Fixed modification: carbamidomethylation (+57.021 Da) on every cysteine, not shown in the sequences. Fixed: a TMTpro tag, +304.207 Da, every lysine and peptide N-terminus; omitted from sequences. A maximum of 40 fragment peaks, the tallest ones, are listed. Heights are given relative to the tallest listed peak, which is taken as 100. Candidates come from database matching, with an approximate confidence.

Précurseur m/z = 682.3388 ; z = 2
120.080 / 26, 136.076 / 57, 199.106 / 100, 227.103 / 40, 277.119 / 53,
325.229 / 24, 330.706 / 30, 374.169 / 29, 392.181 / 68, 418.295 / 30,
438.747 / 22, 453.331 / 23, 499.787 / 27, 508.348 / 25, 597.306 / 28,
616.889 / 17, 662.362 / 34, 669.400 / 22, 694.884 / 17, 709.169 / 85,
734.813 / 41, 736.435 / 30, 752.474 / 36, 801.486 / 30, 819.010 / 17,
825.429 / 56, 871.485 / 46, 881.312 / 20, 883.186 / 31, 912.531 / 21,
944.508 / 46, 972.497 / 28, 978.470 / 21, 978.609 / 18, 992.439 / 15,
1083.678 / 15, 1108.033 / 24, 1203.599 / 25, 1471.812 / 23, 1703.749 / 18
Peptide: IEDYFPEF
ID confidence: 95%
Modified residues: only the fixed ones
Elemental formula: C60[13C]7H91N9[15N]2O19
Calculated mass: 1362.6668 Da
Precursor mass error: -2.8 ppm
Species: Homo sapiens
Peptide ends: one end was not made by the enzyme
Order taken from the database: E2-D3, P6-F8
Ion assignments: y3 at 392.181, b1 at 418.295, b3 at 662.362, b4 at 825.429, b5 at 972.497, y2-H2O at 277.119, y3-H2O at 374.169, a5 at 944.508, imm(F) at 120.080, imm(Y) at 136.076

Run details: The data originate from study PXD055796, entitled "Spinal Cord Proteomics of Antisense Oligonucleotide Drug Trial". Sample source (organism): Homo sapiens. Sample details: run type: fraction series; material: spinal cord tissue; extract: high-pH reversed-phase peptide fraction; fraction: 62. Enzymatic digestion was performed using trypsin. The peptide ions were fragmented by HCD; the mass spectrometer was Orbitrap Astral.